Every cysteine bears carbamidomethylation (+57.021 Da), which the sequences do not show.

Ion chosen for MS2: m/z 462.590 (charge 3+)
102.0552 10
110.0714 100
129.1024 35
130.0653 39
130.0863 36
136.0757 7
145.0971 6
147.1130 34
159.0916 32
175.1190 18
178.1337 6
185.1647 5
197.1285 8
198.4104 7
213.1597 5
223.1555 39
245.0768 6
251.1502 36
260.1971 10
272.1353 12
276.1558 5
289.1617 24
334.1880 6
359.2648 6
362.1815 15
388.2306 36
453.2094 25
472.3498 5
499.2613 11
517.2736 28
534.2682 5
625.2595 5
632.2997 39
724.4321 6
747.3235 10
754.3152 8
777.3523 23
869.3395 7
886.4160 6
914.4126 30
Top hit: [Gln->pyro-Glu]-QIHTAQDHIVIK
Conf.: firm, 99%
PTMs: cyclisation to pyroglutamate on the N-terminus; Elemental formula: C62H100N18O18; Share of listed intensity explained: 43%; Backbone bonds with an ion: 8 of 11; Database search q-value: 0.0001; Observed mass: 1384.748 Da
Assigned peaks:
  110.07 H immonium
  130.09 y1-NH3
  129.10 y1-H2O
  147.11 y1
  914.41 b8
  777.35 b7
  362.18 b3
  260.20 y2
  197.13 a2
  724.43 y6
  359.26 y3
  334.19 a3
  886.42 a8
  534.27 b5
  472.35 y4
Likely also present: HISDWDDEVNR (3+, m/z 462.54): y1 175.12, b2 251.15, y2 289.16, y3 388.23, b4 453.21, y4 517.27, y5 632.30, y6 747.32, b6 754.32, b7 869.34

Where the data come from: Species: Schistosoma mansoni. Experimental condition: material: esophageal fragment; time: adult, 45 days after mouse infection. Proteolytic enzyme: trypsin.